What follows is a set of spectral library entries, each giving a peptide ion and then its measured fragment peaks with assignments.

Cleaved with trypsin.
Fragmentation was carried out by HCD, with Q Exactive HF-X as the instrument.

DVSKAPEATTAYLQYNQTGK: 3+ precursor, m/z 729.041
101.073 29 imm Q
120.083 16
129.104 28 y1-H2O+
130.088 8 y1-NH3+
136.077 86 imm Y
147.115 21 y1+
173.094 7 AT internal
184.110 11
185.094 10
187.110 43 a2+
204.137 22 y2+
210.028 21
211.012 11
212.106 18
215.106 31 b2+
216.137 15 SK internal
226.122 11
229.096 44
230.119 8 QT internal
234.148 13
242.152 13 LQ internal
249.164 13
256.133 7
305.185 27 y3+
317.222 8
323.138 10
328.166 20
340.165 18
402.240 100
406.176 7 QYN internal
410.704 7 y7-H2O++
416.221 9 y4-NH3+
433.247 11 y4+
441.217 14
454.287 9
461.239 7
469.737 7
482.747 74
491.752 49 b10-H2O++
500.757 6 b10++
501.275 16 b5+
515.327 13
516.337 7
518.265 11
527.271 49 b11-H2O++
536.284 7
547.291 32 y5+
584.316 8
608.310 9
613.831 11
614.342 12
644.370 11
645.372 11
662.367 8
662.860 9
667.343 7
671.367 39
693.323 8 y6-NH3+
710.357 68 y6+
710.874 10
712.327 11
719.382 19
719.886 28
727.368 9 b7+
750.388 10
757.458 11
758.464 12
798.408 14 b8+
820.410 9 y7-H2O+
821.390 30 y7-NH3+
838.416 63 y7+
878.379 9
881.455 14 b9-H2O+
883.456 8
887.509 13
899.460 7 b9+
930.453 8
934.470 9 y8-NH3+
941.444 8
951.501 52 y8+
958.548 7
982.499 12 b10-H2O+
991.464 6
1001.504 10
1014.570 13
1015.565 29
1036.542 11
1053.532 11 b11-H2O+
1054.537 12 b11-H2O+ M+1
1071.544 31 b11+
1083.526 10
1097.546 8 y9-NH3+
1114.565 38 y9+
1115.583 29
1116.605 32
1128.628 21
1185.606 14 y10+
1186.591 7
1227.660 8
1234.617 15 b12+
Posterior probability: 99%

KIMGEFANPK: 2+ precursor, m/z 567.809
101.073 3
101.109 6 a1+
104.055 9 imm M
110.073 4
115.088 2
127.088 3
129.104 100 y1-H2O+
130.088 8 y1-NH3+
136.078 9
147.115 15 y1+
155.083 5
157.099 2
167.083 4
173.095 2
175.092 3
175.121 8
178.056 3
182.131 3
183.116 4
187.110 2
197.167 12
200.143 6
203.087 2
204.137 5
210.028 4
210.126 3
212.106 9
214.194 3 a2+
215.124 4
217.108 3
218.152 2
224.179 4 b2-H2O+
225.162 5 b2-NH3+
226.158 8 y2-H2O+
228.138 3
242.190 7 b2+
244.168 24 y2+
248.165 5
288.207 11
298.143 7
299.141 2
300.918 2
319.166 3
335.198 3
341.186 5 y3-NH3+
342.220 3
345.236 2 a3+
355.220 3 b3-H2O+
358.213 7 y3+
359.248 2
373.231 3 b3+
383.236 2
385.092 7
402.241 10
411.230 3
418.067 2
422.232 2
429.251 3 y4+
474.274 3
483.309 4
489.049 3
534.312 7
535.322 3
535.765 5
549.317 3
550.300 3
558.305 6
558.796 5
559.298 9 b5+
561.610 4
576.323 6 y5+
633.237 2
637.325 3
649.326 2
650.278 3
674.401 3
706.364 2 b6+
744.373 3 y7-H2O+
744.870 12
751.405 2
762.390 18 y7+
777.410 3 b7+
789.425 5
792.886 2
793.386 4
801.403 3
801.892 15
865.423 2
874.429 3 b8-NH3+
891.445 5 b8+
893.429 49 y8+
906.490 3
918.466 4
932.420 5
973.478 3
980.451 2
1003.454 6
1005.496 8
1006.513 22 y9+
1037.477 4
Posterior probability: 99%

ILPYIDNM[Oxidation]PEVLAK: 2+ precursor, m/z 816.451
101.073 8
102.057 3 imm E
104.055 5 imm M
110.073 3
120.082 9
129.104 17 y1-H2O+
130.088 6 y1-NH3+
136.077 11 imm Y
147.114 20 y1+
159.094 2
171.116 3
173.095 2
175.122 5
178.056 3
199.183 36 a2+
200.143 4 y2-H2O+
201.090 7
201.125 6 y2-NH3+
207.116 4
210.029 4
218.153 20 y2+
227.178 17 b2+
228.138 4
229.122 5 ID internal
233.131 46 PY-CO internal
235.111 4
244.097 3
244.134 5
244.169 12
249.164 3
261.127 59 PY internal
261.158 3
300.942 5
324.233 3 b3+
326.176 3 PEV internal
331.237 17 y3+
346.219 3
347.233 4
362.209 4
363.172 5
374.210 16 LPY internal
385.093 9
430.307 6 y4+
487.298 3 b4+
489.239 16 PYID internal
498.262 3
568.131 9
570.130 2
573.301 4 y10++
586.261 4
603.289 3 PYIDN internal
614.355 3
654.836 3 y11++
655.344 3 y11++ M+1
656.405 29 y6+
661.397 3
671.363 27 y12-CH4SO++
686.328 3
694.856 4 y12-NH3++
698.412 4
703.364 100 y12++
727.905 3 y13-CH4SO++
733.298 4
739.444 3 y7-CH4SO+
750.319 6 PYIDNM[Oxidation] internal
759.905 5 y13++
760.405 5 y13++ M+1
761.428 4
798.434 11
799.416 11
803.444 5 y7+
807.428 4
835.405 4
853.486 4 y8-CH4SO+
917.488 14 y8+
968.517 12 y9-CH4SO+
972.523 4
976.432 4
1004.539 4
1005.510 9
1032.014 3
1032.518 33 y9+
1075.495 6
1081.604 11 y10-CH4SO+
1085.606 3
1105.583 7
1118.609 6
1145.599 31 y10+
1156.639 4
1188.582 4
1204.653 3
1234.601 3
1244.665 4 y11-CH4SO+
1259.619 4
1269.732 3
1308.671 10 y11+
1332.718 3
1341.722 8 y12-CH4SO+
1342.705 5
1405.720 17 y12+
Posterior probability: 99%

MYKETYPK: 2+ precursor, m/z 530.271
101.109 3 imm K
104.047 2
104.055 41 imm M
106.050 1
115.088 3
129.104 62 y1-H2O+
129.114 2
130.088 6 y1-NH3+
136.064 3
136.077 28 imm Y
143.083 3
143.120 2
147.115 15 y1+
148.077 2
175.121 4
186.079 2
187.146 3
193.100 10
204.089 3
210.027 2
217.085 1
217.454 2
217.474 1
221.094 2
222.097 20
226.158 15 y2-H2O+
240.136 4 KE-H2O internal
244.169 66 y2+
244.210 2
247.146 3
258.148 4 KE internal
267.119 100 a2+
267.145 1
269.117 3
278.118 2
288.207 7
292.169 9 YK internal
295.115 11 b2+
300.953 3
374.702 8 y6-NH3++
376.153 2 ETY-H2O internal
383.215 20 y6++
394.165 4 ETY internal
394.690 3
395.180 1
407.234 9 y3+
416.724 3
417.386 2
421.213 4 YKE internal
423.214 2 b3+
443.216 2
464.749 25 y7++
477.246 2
494.266 2
497.758 2
498.252 2
504.251 5
505.240 1
508.284 15 y4+
508.762 1
512.753 2
513.739 2
521.261 2 prec-H2O++
521.763 5
522.264 18 YKET internal
532.254 2
534.247 2 b4-H2O+
550.258 2
552.256 6 b4+
564.240 2
582.253 2
586.279 2
619.316 6 y5-H2O+
622.298 4
635.291 2 b5-H2O+
637.327 36 y5+
639.325 3
647.335 2
653.302 4 b5+
657.326 2
667.312 3
685.326 9
713.305 2
747.411 3 y6-H2O+
748.424 2
750.352 2
765.424 65 y6+
773.347 5
788.369 3
798.356 4 b6-H2O+
804.347 2
816.366 10 b6+
827.388 3
832.437 4
840.373 2
847.439 2
913.418 1 b7+
928.490 31 y7+
930.484 3
947.419 2
Posterior probability: 99%

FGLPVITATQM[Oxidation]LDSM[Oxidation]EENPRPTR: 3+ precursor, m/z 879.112
111.659 3
111.715 3
117.942 3
117.997 3
120.082 18 imm F
128.893 4
169.136 80
175.121 4 y1+
177.105 5 a2+
185.167 3
197.131 100
205.100 49 b2+
211.147 4
214.158 2
215.142 4
230.080 10
268.169 3 GLP internal
273.163 7
282.219 3
290.189 3 a3+
300.911 3
300.956 5
302.153 4
310.216 38 LPV internal
318.185 20 b3+
343.164 8
351.207 3
367.239 4 GLPV internal
370.716 3 y6++
372.231 2
373.225 7 y3+
387.244 5 a4+
393.254 7
401.224 8
411.266 11 PVIT internal
415.238 6 b4+
442.233 3
464.290 6
482.304 6 PVITA internal
486.313 10 a5+
514.308 16 b5+
565.340 3
568.129 4
584.796 3 y10-CH4SO++
599.399 7 a6+
616.794 16 y10++
627.396 7 b6+
674.306 7 y11++
702.340 3
708.006 4
730.853 5 y12++
740.405 3
746.050 4
752.053 18
767.383 10
772.372 5 y13-CH4SO++
773.385 56 y20+++
790.079 3
804.371 10 y13++
811.076 4 y21+++
827.885 3
836.406 4 y14-CH4SO++
836.906 5 y14-CH4SO++ M+1
854.922 4
859.883 3 y14-NH3++
868.403 9 y14++
886.927 17 y15-CH4SO++
890.446 6
918.926 30 y15++
922.445 22 y16-CH4SO++
940.973 8
954.444 31 y16++
963.964 4
972.970 50 y17-CH4SO++
982.426 3
995.962 6 y17-H2O++
997.498 8
1004.970 81 y17++
1020.500 3
1021.005 4
1029.510 45 y18-CH4SO++
1047.536 2
1052.507 4 y18-H2O++
1053.007 7 y18-NH3++
1061.512 77 y18++
1079.051 9 y19-CH4SO++
1079.549 15 y19-CH4SO++ M+1
1086.566 6
1095.574 11
1111.049 17 y19++
1118.568 4
1127.578 54 y20-CH4SO++
1129.052 8
1150.582 4
1151.057 6 y20-NH3++
1159.581 66 y20++
1161.045 14
1168.577 2 y10-CH4SO+
1232.580 8 y10+
1245.121 5
Posterior probability: 99%